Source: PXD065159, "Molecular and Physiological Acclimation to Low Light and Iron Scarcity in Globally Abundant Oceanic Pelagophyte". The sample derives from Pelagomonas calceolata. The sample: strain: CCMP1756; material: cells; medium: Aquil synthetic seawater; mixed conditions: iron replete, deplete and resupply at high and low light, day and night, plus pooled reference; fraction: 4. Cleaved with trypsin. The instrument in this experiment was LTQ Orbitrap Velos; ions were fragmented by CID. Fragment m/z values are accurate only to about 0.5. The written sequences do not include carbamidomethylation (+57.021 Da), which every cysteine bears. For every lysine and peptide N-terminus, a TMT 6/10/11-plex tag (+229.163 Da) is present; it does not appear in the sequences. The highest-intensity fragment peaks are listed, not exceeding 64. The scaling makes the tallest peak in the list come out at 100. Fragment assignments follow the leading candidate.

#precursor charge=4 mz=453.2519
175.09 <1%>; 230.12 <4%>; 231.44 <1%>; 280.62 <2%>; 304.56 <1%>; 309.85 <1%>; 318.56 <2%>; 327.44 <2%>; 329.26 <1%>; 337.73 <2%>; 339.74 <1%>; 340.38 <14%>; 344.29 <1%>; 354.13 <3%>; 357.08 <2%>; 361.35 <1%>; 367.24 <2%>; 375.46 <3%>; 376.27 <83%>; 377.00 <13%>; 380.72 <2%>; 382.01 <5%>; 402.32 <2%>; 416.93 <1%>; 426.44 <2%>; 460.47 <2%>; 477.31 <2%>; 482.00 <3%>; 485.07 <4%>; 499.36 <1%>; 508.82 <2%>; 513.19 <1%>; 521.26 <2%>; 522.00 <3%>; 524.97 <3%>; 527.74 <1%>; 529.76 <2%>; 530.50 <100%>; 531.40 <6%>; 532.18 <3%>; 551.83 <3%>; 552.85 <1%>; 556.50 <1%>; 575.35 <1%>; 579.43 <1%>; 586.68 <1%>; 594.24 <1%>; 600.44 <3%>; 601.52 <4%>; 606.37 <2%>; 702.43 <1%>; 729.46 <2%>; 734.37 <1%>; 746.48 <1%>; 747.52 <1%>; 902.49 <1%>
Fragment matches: 376.27 (y1 +K), 382.01 (y4++ +RET), 482.00 (y6++ +AE), 530.50 (y7++ +P), 354.13 (y7+++), 524.97 (b7++)
Interpretation: RYSDPAERETK
Certainty: 99%
Molecular formula: C72[13C]8H130N20[15N]2O25 | Intensity explained: 62% | Bonds covered: 4 of 10 | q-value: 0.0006 | Protein: Plastid light harvesting protein (PCAL00307_LOCUS15333, A0A6S8W9B6) | Species: Pelagomonas calceolata | Residues whose order the peaks leave open: R1-D4, A6-E7, R8-T10